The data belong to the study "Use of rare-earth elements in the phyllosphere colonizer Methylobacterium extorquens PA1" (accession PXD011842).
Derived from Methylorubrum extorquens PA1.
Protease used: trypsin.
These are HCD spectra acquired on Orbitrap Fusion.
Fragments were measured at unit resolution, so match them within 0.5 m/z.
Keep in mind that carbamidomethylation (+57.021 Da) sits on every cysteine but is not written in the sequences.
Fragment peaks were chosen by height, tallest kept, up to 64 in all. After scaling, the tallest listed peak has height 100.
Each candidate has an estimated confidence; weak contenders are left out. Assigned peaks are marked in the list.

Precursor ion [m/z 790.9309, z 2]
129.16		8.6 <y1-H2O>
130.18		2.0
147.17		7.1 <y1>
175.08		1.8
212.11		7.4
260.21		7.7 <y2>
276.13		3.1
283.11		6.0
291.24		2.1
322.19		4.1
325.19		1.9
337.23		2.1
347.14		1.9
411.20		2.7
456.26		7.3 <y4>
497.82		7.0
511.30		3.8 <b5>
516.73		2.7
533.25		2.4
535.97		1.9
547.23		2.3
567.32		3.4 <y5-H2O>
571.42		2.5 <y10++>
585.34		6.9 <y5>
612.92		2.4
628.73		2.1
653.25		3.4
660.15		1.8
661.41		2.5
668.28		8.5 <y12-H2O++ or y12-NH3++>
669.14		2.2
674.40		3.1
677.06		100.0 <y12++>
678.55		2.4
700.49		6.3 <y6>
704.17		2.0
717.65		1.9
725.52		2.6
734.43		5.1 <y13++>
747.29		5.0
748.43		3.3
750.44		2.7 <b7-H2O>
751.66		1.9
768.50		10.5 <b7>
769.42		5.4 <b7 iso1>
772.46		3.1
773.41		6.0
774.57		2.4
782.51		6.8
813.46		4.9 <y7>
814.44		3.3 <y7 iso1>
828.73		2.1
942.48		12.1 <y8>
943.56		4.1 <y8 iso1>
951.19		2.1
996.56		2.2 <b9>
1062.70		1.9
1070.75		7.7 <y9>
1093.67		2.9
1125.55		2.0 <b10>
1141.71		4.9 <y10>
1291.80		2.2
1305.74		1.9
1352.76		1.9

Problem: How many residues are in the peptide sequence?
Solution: 14 residues long.

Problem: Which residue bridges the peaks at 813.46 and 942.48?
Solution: The residue mass of glutamate (E) is 129.04, which matches the gap of 129.02.

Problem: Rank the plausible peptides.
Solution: LDPNAKEIDEPVLK
Confidence in the match: firm

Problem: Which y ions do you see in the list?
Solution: y1, y2, y4, y5, y6, y7, y8, y9, y10, y12 and y13.

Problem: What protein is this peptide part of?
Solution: C-type cytochrome (BK022_03750, A0A1S1P997), residues 40 to 53 (shared; other genes: 3).

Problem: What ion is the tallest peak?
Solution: m/z 677.06 is labelled y12++, which refers to the last 12 residues (PNAKEIDEPVLK), charge 2+.